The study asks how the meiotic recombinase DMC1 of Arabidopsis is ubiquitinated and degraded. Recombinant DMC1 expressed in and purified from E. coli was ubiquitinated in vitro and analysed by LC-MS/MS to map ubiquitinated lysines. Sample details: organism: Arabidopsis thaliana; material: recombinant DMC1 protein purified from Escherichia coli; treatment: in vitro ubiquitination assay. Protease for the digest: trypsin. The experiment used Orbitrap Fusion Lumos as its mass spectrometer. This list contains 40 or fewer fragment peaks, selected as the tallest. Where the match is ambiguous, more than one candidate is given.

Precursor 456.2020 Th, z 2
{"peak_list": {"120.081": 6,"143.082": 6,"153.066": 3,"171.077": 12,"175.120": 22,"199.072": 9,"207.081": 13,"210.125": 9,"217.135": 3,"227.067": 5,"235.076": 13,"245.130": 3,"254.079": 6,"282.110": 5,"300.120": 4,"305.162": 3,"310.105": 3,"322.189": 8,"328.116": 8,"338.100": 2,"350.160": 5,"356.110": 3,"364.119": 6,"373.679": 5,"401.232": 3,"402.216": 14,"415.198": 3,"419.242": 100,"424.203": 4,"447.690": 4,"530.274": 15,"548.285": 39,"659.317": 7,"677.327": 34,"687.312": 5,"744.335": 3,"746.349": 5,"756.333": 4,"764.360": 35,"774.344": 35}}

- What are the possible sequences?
  M[+15.9949]SEEPFR
Assignment confidence: 0.99
Other possibilities: none

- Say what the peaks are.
  120.081 imm(F)
171.077 b2-CH4SO+
175.120 y1+
207.081 a2+
217.135 int. PF-CO
235.076 b2+
245.130 int. PF
300.120 b3-CH4SO+
305.162 y2-NH3+
322.189 y2+
364.119 b3+
373.679 y6-H2O++
401.232 y3-H2O+
402.216 y3-NH3+
419.242 y3+
424.203 precursor-CH4SO++
447.690 precursor-NH3++
530.274 y4-H2O+
548.285 y4+
659.317 y5-H2O+
677.327 y5+
746.349 y6-H2O+
764.360 y6+

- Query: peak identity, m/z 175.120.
  m/z 175.120: y1+, the last residue (R), charge 1+.

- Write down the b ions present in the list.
  b2 and b3.

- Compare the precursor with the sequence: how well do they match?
  Theoretical m/z 456.2000; mass error +4.4 ppm.